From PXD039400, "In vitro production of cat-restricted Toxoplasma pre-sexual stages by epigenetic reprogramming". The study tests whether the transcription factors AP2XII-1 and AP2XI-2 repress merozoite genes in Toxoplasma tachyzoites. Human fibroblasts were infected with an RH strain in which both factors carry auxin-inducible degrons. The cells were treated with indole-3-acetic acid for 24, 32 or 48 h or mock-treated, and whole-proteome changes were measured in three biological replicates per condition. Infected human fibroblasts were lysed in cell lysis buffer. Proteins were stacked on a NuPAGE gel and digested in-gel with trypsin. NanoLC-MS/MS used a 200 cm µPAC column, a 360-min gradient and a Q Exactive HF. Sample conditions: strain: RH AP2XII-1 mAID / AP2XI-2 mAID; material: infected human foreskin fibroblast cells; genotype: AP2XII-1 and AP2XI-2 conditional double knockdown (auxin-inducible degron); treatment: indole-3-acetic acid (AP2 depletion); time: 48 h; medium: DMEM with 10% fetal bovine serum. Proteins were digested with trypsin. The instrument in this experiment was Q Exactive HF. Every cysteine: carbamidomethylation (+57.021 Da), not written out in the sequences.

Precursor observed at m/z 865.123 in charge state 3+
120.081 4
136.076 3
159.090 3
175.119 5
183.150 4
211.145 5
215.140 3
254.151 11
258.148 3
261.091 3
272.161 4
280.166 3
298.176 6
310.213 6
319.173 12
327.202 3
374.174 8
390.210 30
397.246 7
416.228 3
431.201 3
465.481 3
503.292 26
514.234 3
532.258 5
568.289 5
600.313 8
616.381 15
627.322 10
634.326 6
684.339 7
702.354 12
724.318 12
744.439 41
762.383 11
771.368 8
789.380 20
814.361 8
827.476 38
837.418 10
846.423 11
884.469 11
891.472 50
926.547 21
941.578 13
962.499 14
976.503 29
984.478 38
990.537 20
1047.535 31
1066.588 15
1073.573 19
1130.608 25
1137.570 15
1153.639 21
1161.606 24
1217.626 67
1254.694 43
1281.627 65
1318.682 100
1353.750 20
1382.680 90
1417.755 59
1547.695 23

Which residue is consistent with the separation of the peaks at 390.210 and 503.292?
Observed 113.082, residue mass 113.084, matched to leucine or isoleucine (L/I).

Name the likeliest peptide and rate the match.
GTLMELGISPIVTSGM(ox)VM(ox)QLLAGSR - 95%

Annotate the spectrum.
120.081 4 n/a
136.076 3 n/a
159.090 3 n/a
175.119 5 y1
183.150 4 n/a
211.145 5 n/a
215.140 3 n/a
254.151 11 b3-H2O
258.148 3 int. GIS
261.091 3 n/a
272.161 4 b3
280.166 3 int. ISP-H2O
298.176 6 int. ISP
310.213 6 int. PIV
319.173 12 y3
327.202 3 n/a
374.174 8 int. LME
390.210 30 y4
397.246 7 int. SPIV
416.228 3 n/a
431.201 3 n/a
465.481 3 n/a
503.292 26 y5
514.234 3 b5-H2O
532.258 5 n/a
568.289 5 n/a
600.313 8 n/a
616.381 15 y6
627.322 10 b6-H2O
634.326 6 n/a
684.339 7 b7-H2O
702.354 12 b7
724.318 12 n/a
744.439 41 y7
762.383 11 n/a
771.368 8 n/a
789.380 20 n/a
814.361 8 n/a
827.476 38 y8-CH4SO
837.418 10 n/a
846.423 11 n/a
884.469 11 b9-H2O
891.472 50 y8
926.547 21 y9-CH4SO
941.578 13 n/a
962.499 14 n/a
976.503 29 n/a
984.478 38 n/a
990.537 20 y9
1047.535 31 n/a
1066.588 15 n/a
1073.573 19 y10-CH4SO
1130.608 25 y11-CH4SO
1137.570 15 y10
1153.639 21 n/a
1161.606 24 y22^2
1217.626 67 y12-CH4SO
1254.694 43 n/a
1281.627 65 y12
1318.682 100 y13-CH4SO
1353.750 20 n/a
1382.680 90 y13
1417.755 59 y14-CH4SO
1547.695 23 n/a

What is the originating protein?
Protein transport protein Sec61 alpha subunit isoform 1, putative (BN1205_017200, B9PHN7, Toxoplasma gondii), residues 76 to 100.

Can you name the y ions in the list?
y1, y3, y4, y5, y6, y7, y8, y9, y10, y12, y13 and y22.

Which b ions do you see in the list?
b3 and b7.

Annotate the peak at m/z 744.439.
Ion: y7. m/z: 744.439. Corresponds to the last 7 residues (QLLAGSR), charge 1+.